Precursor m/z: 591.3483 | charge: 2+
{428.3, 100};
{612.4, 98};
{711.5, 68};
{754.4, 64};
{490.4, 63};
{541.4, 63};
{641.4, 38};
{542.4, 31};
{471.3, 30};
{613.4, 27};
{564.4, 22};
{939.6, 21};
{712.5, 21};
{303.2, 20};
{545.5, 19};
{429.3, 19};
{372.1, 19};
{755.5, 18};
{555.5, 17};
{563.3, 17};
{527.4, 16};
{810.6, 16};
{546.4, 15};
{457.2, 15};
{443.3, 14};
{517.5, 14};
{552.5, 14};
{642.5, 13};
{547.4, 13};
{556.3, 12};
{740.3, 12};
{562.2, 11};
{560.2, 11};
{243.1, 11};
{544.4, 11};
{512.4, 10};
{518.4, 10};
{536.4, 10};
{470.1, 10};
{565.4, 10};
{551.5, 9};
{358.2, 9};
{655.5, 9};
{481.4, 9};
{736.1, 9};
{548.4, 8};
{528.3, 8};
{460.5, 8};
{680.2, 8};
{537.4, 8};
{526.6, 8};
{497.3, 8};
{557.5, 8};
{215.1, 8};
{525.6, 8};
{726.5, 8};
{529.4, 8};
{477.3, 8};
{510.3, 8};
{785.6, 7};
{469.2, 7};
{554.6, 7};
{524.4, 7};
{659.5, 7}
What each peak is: 428.3 is y4, 541.4 is y5 +L, 612.4 is y6 +A, 711.5 is y7 +V, 810.6 is y8 +V, 939.6 is y9 +E, 243.1 is b2 +IE, 372.1 is b3 +E, 471.3 is b4 +V, 641.4 is b6 +VA, 754.4 is b7 +L, 524.4 is y5-NH3, 443.3 is a4, 726.5 is a7, 429.3 is y4 M+1, 613.4 is y6 M+1, 642.5 is b6 M+1, 712.5 is y7 M+1, 755.5 is b7 M+1
Assignment: IEEVVALPVGR
Chance of being right: 0.99
Close rivals: -
Mods: none; Calculated monoisotopic mass: 1180.6816 Da; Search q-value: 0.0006; Order taken from the database: I1-E2, P8-R11

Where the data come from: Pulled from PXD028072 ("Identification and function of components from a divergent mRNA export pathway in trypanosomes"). Organism(s): Trypanosoma cruzi Dm28c. Conditions of this sample: strain: Dm28c; treatment: pull-down bait TcSub2. Protein cleavage by trypsin. Instrument used: LTQ Orbitrap XL ETD. Low-resolution MS/MS; allow 0.5 m/z on fragment masses.